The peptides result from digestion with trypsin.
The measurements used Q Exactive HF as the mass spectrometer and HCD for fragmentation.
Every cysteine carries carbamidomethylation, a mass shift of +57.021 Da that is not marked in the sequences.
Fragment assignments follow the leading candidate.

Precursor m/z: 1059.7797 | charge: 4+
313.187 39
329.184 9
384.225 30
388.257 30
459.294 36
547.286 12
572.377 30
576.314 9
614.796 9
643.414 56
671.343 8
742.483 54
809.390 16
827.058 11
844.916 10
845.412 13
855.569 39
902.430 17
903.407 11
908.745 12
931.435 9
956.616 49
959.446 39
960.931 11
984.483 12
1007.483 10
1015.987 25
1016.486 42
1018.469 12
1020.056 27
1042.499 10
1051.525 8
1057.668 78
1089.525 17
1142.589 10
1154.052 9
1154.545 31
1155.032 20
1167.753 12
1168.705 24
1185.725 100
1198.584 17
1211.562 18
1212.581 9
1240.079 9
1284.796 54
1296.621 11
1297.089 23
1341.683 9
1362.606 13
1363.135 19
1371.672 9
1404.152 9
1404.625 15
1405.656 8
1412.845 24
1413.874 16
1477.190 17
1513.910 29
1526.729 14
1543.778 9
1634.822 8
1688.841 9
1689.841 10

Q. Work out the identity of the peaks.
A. 388.257 = y(4), 459.294 = y(5), 572.377 = y(6), 643.414 = y(7), 742.483 = y(8), 855.569 = y(9), 956.616 = y(10), 1057.668 = y(11), 1185.725 = y(12), 1284.796 = y(13), 1412.845 = y(14), 1513.910 = y(15), 313.187 = b(3), 384.225 = b(4), 547.286 = b(5), 614.796 = b(11)²⁺, 1341.683 = b(12), 671.343 = b(12)²⁺, 809.390 = b(14)²⁺, 1688.841 = b(15), 844.916 = b(15)²⁺, 959.446 = b(17)²⁺, 1015.987 = b(18)²⁺, 1089.525 = b(19)²⁺, 1154.052 = b(20)²⁺, 1198.584 = b(32)³⁺, 1168.705 = y(12)-NH3, 1211.562 = b(11)-NH3, 1007.483 = b(18)-NH3²⁺, 329.184 = int. TQV, 845.412 = b(15)²⁺ isotope, 1016.486 = b(18)²⁺ isotope, 1689.841 = b(15) isotope

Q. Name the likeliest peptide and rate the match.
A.
1) AIQAYGM(ox)KPHDIFEANDLFENGNMTQVQTTLVALAGLAK: high